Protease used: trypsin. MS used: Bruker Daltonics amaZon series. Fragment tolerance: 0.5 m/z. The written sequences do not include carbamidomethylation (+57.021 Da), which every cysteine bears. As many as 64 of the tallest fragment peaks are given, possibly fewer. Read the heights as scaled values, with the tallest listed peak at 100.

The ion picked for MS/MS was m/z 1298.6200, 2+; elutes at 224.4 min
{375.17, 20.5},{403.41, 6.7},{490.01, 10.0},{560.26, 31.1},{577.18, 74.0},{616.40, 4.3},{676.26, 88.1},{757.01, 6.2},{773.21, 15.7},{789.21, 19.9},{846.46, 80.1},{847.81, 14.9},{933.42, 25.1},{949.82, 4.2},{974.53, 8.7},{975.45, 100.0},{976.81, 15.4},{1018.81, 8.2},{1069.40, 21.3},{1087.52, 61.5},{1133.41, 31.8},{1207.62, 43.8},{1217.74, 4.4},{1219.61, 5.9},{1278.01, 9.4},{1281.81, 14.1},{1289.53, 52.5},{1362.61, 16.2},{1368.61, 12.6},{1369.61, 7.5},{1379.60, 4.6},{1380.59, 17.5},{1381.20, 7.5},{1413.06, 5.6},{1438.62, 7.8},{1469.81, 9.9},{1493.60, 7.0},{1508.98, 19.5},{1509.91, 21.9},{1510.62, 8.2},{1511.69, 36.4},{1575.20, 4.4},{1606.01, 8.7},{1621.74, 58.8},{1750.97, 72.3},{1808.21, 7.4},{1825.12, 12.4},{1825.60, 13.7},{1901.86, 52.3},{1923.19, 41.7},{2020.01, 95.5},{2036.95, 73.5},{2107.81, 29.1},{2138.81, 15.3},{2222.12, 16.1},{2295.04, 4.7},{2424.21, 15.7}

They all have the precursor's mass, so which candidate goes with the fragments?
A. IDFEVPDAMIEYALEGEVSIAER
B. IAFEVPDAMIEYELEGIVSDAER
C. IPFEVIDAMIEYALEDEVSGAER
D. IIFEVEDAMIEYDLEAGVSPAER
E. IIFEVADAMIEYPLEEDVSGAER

Best fit: B
Matched b and y ions stand at 4 for A, 24 for B, 4 for C, 5 for D and 4 for E.

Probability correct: 0.99
Interpreted peaks:
y3 375.17
y4 490.01
y5 577.18
y6 676.26
y7 789.21
y8 846.46
y9 975.45
y11 1217.74
y12 1380.59
y18 2036.95
y18 2+ 1018.81
y20 2+ 1133.41
b5 560.26
b9 974.53
b10 1087.52
b12 1379.60
b14 1621.74
b15 1750.97
b18 2020.01
b20 2222.12
y12-H2O 1362.61
b10-H2O 1069.40
precursor-H2O 2+ 1289.53